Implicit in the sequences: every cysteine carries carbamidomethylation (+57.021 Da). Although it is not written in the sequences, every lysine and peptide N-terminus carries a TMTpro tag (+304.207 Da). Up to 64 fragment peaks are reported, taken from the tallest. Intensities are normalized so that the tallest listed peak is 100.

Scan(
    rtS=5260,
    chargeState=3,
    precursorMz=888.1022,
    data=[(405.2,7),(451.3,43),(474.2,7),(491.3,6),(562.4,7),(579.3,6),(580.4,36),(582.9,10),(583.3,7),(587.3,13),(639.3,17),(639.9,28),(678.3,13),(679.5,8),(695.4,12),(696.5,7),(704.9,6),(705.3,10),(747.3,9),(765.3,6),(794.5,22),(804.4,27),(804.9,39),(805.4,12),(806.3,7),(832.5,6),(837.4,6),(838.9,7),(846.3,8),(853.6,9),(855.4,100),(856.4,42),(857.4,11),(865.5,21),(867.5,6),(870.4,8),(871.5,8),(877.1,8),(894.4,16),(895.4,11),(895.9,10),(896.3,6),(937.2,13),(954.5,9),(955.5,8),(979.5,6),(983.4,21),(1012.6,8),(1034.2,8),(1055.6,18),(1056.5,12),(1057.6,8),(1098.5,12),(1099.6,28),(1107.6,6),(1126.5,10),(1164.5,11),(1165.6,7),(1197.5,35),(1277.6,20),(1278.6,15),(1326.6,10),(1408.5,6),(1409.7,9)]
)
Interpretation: DAPEGGFDAIMQATVCDEK
How sure: 0.99
Molecular formula: C101[13C]14H182N24[15N]4O39S2
Calculated monoisotopic mass: 2661.2911 Da
Precursor error: -2.4 ppm
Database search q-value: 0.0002
Taxon: Homo sapiens
Precursor neutral mass: 2661.285 Da
Residues the ladder does not order: D1-A2, P3-A9
Matched peaks:
- 451.3: y1 +K
- 580.4: y2 +E
- 695.4: y3 +D
- 855.4: y4 +C
- 954.5: y5 +V
- 1055.6: y6 +T
- 1126.5: y7 +A
- 491.3: b2 +DA
- 1164.5: b9
- 582.9: b9++
- 1277.6: b10 +I
- 639.3: b10++
- 705.3: b11++ +M
- 804.4: b13++ +QA
- 562.4: y2-H2O
- 678.3: y3-NH3
- 837.4: y4-H2O
- 856.4: y4 isotope
- 1056.5: y6 isotope
- 1165.6: b9 isotope
- 1278.6: b10 isotope

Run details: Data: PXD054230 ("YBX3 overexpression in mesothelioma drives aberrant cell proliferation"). Sample species: Homo sapiens. Enzyme: trypsin. Measured on Orbitrap Fusion Lumos (CID). Fragment m/z values are accurate only to about 0.5.